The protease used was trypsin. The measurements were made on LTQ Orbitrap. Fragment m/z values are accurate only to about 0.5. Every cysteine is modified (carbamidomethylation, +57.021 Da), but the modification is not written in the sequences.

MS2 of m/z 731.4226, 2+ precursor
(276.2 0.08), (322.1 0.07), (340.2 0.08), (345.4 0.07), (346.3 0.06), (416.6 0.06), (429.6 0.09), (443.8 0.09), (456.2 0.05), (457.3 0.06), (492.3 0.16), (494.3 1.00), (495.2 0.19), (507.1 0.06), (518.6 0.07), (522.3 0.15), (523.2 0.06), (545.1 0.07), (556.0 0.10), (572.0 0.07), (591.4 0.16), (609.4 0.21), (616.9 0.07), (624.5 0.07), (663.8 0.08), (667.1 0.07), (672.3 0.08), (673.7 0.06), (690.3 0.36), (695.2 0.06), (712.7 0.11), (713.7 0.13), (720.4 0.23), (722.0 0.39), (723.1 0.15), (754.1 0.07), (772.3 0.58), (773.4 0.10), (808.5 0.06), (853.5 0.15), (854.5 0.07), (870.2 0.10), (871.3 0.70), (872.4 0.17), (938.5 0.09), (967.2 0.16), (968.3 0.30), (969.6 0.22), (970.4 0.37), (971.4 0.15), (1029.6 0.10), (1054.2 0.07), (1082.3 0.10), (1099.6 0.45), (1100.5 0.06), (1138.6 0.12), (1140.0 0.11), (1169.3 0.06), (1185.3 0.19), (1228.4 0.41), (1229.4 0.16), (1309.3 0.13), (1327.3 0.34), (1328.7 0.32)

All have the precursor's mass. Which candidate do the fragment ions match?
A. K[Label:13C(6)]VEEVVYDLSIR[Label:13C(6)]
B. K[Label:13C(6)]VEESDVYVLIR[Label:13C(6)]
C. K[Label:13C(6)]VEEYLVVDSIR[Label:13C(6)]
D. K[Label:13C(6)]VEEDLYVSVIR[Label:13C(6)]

Option A. How many b and y ions does each candidate match? 14 for A, 5 for B, 5 for C and 6 for D.

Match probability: 99%
Labelled peaks: {"y4": 494.3, "y5": 609.4, "y6": 772.3, "y7": 871.3, "y8": 970.4, "y9": 1099.6, "y10": 1228.4, "y11": 1327.3, "b4": 492.3, "b5": 591.4, "b6": 690.3, "b7": 853.5, "b8": 968.3, "y2-H2O": 276.2, "b6-H2O": 672.3, "precursor-H2O²⁺": 722.0, "y4 M+1": 495.2, "y6 M+1": 773.4, "y7 M+1": 872.4, "y8 M+1": 971.4, "y9 M+1": 1100.5, "y10 M+1": 1229.4}